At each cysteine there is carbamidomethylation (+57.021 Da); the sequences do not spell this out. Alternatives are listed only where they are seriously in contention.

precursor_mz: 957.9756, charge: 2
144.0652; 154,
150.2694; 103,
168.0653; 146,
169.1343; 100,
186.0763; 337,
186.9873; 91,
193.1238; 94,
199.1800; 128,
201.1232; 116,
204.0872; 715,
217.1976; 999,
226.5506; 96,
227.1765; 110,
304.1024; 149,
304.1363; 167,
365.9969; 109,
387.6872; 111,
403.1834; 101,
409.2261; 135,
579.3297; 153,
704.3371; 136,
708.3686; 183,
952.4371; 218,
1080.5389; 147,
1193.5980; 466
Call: LSSDYGVLKEDEGIAYR (prob. 0.99)
Elemental formula: C84H131N21O30; Share of listed intensity explained: 31%; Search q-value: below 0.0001; Source protein: Peroxiredoxin-2 (PRDX2, Q9BGI3); Observed mass: 1913.937 Da
Assigned peaks:
144.0652; 154 unknown,
150.2694; 103 unknown,
168.0653; 146 unknown,
169.1343; 100 unknown,
186.0763; 337 unknown,
186.9873; 91 unknown,
193.1238; 94 unknown,
199.1800; 128 unknown,
201.1232; 116 b2,
204.0872; 715 unknown,
217.1976; 999 unknown,
226.5506; 96 unknown,
227.1765; 110 unknown,
304.1024; 149 unknown,
304.1363; 167 unknown,
365.9969; 109 unknown,
387.6872; 111 unknown,
403.1834; 101 b4,
409.2261; 135 y3,
579.3297; 153 y5,
704.3371; 136 b7-H2O,
708.3686; 183 y6,
952.4371; 218 y8,
1080.5389; 147 y9,
1193.5980; 466 y10

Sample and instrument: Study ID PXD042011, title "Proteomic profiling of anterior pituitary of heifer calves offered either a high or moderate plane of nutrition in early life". Source species: Bos taurus. Recorded for this sample: material: anterior pituitary; time: 21 weeks of age. Proteolytic enzyme: trypsin. The measurements used Q Exactive HF as the mass spectrometer and HCD for fragmentation.